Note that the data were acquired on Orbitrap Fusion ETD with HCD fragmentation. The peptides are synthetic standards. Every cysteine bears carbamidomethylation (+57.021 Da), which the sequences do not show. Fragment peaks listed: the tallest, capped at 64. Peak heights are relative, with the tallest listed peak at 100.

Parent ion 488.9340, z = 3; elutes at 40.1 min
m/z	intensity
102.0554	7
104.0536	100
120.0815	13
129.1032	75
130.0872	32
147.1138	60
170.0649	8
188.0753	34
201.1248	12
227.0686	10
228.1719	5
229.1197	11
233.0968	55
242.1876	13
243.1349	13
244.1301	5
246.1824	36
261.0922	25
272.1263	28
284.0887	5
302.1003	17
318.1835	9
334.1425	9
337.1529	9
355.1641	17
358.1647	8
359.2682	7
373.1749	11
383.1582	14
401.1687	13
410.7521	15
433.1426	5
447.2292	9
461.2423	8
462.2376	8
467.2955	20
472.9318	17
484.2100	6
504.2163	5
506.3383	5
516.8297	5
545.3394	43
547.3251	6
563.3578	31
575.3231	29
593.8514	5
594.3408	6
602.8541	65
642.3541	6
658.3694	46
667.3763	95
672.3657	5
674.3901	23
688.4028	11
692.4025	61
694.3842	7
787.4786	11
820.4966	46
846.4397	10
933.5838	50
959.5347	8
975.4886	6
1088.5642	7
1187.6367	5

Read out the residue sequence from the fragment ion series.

Charge 3+ and m/z 488.9340 put the neutral mass of the precursor at 1463.780 Da.

Beginning at water plus a proton (19.018), read the y ions from the C-terminus:
y1 147.1138: +128.0960 = K
y2 246.1824: +99.0686 = V
y3 359.2682: +113.0858 = L/I
y4 506.3383: +147.0701 = F
y5 563.3578: +57.0195 = G
y6 692.4025: +129.0447 = E
y7 820.4966: +128.0941 = K
y8 933.5838: +113.0872 = L/I
End of the y ladder to MH+: 531.20 = residues left unassigned

Start at 1.007 (a proton) and follow the b series from the N-terminus:
b2 261.0922: +260.0849 = a gap that may be E + M (this step gives no order)
b4 433.1426: +172.0504 = a gap that may be D + G (this step gives no order)

Joining the ladders at b 433.1426 and y 933.5838: 99.07 = V

Partial sequence: [260.0849 Da][172.0504 Da]VLKEGFLVK. Mass does not tell L from I, so L stands for either.

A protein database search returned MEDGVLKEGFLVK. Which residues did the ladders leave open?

- ME: calculated 260.083, observed 260.0849
- DG: calculated 172.048, observed 172.0504
Its calculated mass is 1463.769 Da, and the precursor gives 1463.780.

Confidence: almost certain, 99%
Ion assignments: 104.0536 (imm M), 667.3763 (y_12²⁺), 129.1032 (y_1-H2O), 602.8541 (y_11²⁺), 692.4025 (y_6), 147.1138 (y_1), 233.0968 (a_2), 933.5838 (y_8), 658.3694 (y_12-H2O²⁺), 820.4966 (y_7), 545.3394 (y_10²⁺), 246.1824 (y_2), 130.0872 (y_1-NH3), 563.3578 (y_5), 272.1263 (int DGV), 261.0922 (b_2), 674.3901 (y_6-H2O), 467.2955 (y_8²⁺), 302.1003 (int EDG), 410.7521 (y_7²⁺), 120.0815 (imm F), 401.1687 (int EDGV), 242.1876 (int LK), 318.1835 (int GFL), 334.1425 (int EGF), 447.2292 (int EGFL), 462.2376 (int KEGF), 359.2682 (y_3), 102.0554 (imm E), 594.3408 (y_11-NH3²⁺), 506.3383 (y_4), 593.8514 (y_11-H2O²⁺), 228.1719 (y_2-H2O), 516.8297 (y_9²⁺), 284.0887 (int EDG-H2O), 433.1426 (b_4)